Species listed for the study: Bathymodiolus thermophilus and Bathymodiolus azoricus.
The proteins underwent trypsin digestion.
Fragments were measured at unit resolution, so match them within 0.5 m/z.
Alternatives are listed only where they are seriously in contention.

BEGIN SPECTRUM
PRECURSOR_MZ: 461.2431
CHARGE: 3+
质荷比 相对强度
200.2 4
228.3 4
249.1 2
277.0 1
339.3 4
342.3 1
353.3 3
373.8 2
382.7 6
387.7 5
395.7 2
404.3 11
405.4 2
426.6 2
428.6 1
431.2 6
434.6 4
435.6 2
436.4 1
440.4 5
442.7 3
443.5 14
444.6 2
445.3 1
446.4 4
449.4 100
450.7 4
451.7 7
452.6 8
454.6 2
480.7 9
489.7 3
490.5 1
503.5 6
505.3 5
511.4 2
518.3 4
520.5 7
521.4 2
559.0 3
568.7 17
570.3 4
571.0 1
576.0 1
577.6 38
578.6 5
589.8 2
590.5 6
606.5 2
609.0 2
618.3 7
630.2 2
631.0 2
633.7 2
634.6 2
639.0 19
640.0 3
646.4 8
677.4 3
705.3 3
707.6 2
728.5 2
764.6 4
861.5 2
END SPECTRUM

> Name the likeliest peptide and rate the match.
* HGFYLSSSVGSLK, 99%

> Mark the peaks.
y(4) (404.3) | b(9)-H2O²⁺ (480.7) | y(6) (590.5) | y(5) (503.5) | b(8)²⁺ (440.4) | b(4) (505.3) | y(8) (764.6) | b(10)²⁺ (518.3) | y(7)²⁺ (339.3) | y(7) (677.4) | b(6)²⁺ (353.3) | b(8)-H2O (861.5) | y(4) 13C (405.4)

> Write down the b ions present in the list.
b4, b6, b8 and b10.

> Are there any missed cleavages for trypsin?
Count: 0.

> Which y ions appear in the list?
y4, y5, y6, y7 and y8.